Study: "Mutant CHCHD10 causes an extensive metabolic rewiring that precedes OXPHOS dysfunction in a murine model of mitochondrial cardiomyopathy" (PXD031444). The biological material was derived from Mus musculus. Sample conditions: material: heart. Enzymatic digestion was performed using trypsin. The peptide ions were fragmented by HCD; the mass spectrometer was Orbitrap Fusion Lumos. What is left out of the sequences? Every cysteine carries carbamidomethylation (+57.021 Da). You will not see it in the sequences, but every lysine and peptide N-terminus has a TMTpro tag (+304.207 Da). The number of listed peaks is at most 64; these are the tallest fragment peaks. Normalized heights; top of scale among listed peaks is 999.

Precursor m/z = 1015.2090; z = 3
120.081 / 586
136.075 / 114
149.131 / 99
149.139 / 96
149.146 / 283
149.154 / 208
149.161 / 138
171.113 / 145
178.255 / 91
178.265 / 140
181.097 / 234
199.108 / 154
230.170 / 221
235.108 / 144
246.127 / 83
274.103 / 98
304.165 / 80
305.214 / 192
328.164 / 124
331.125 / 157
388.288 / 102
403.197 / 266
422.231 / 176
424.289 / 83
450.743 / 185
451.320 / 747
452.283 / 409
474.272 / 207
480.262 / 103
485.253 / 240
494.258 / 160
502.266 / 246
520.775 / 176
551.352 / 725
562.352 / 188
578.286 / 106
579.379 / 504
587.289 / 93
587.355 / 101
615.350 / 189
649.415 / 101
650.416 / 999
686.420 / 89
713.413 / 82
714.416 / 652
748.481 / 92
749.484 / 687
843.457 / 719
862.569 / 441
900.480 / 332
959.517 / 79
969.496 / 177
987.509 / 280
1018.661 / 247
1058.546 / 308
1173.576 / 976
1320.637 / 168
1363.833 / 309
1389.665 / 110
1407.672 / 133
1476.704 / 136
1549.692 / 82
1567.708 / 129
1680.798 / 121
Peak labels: 650.416: y3, 1173.576: b8, 451.320: y1, 551.352: b2, 843.457: b4, 749.484: y4, 714.416: b3, 120.081: immonium F, 579.379: y2, 862.569: y5, 452.283: b1, 900.480: b5, 1363.833: y10, 1058.546: b7, 987.509: b6, 403.197: int. PTFG, 1018.661: y7, 502.266: int. PTFGV, 181.097: int. PT-H2O, 305.214: tag ion, 615.350: int. PTFGVI, 562.352: y2-NH3, 969.496: b6-H2O, 1320.637: b9, 331.125: int. GSAD, 199.108: int. PT, 171.113: int. VA, 235.108: int. FS, 1407.672: b10, 1567.708: b11, 1680.798: b12, 136.075: immonium Y, 1389.665: b10-H2O, 274.103: int. EGS, 686.420: a3, 424.289: a1, 1549.692: b11-H2O, 304.165: int. FGV, 959.517: a6
Match: FVYEGSADFSCLPTFGVIVAQK - very strong
Share of listed intensity explained: 78%; Bond coverage: 18 of 21; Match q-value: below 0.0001; From protein: Peroxisomal multifunctional enzyme type 2 (Hsd17b4, P51660); Residues: 362-383; Taxon: Mus musculus; Observed mass: 3042.605 Da